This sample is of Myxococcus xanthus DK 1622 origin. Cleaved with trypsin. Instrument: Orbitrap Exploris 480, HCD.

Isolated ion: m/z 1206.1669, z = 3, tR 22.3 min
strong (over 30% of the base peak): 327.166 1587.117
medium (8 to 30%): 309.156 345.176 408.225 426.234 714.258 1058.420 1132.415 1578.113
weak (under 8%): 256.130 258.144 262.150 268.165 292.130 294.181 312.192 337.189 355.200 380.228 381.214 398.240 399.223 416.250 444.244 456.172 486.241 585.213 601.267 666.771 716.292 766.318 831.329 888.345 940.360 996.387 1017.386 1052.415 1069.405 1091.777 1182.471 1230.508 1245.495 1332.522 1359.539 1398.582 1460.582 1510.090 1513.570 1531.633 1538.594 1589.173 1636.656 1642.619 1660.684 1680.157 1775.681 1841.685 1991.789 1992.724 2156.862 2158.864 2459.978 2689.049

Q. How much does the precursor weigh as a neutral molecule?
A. 3615.479 Da = 3 × (m/z − 1.00728).

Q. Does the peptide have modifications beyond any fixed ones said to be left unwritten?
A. Negative.

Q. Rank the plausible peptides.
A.
* ASVSVPGGEDEEPEEISEDEAQSIDEGDDDSHSR (0.99)

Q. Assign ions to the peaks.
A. [(1587.117, "y29++"), (327.166, "b4-H2O"), (426.234, "b5-H2O"), (345.176, "b4"), (1578.113, "y29-H2O++"), (1132.415, "y10"), (1230.508, "y22++"), (1017.386, "y9"), (416.250, "a5"), (888.345, "y8"), (486.241, "y4"), (444.244, "b5"), (1332.522, "y12"), (601.267, "y5"), (716.292, "y6"), (292.130, "y5-H2O++"), (2459.978, "y22"), (1538.594, "y28++"), (1359.539, "y24++"), (1245.495, "y11"), (1660.684, "y15"), (456.172, "PGGED internal"), (1991.789, "y18"), (1510.090, "y27++"), (2156.862, "b21"), (258.144, "b3"), (996.387, "y18++"), (1531.633, "y14"), (585.213, "PGGEDE internal"), (1680.157, "y31++"), (1460.582, "y13"), (666.771, "y12++"), (1775.681, "y16"), (262.150, "y2"), (766.318, "y14++"), (831.329, "y7"), (1636.656, "y30++")]

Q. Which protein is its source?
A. Glycosyl transferase, group 1 (MXAN_2992, Q1D822), residues 881 to 914.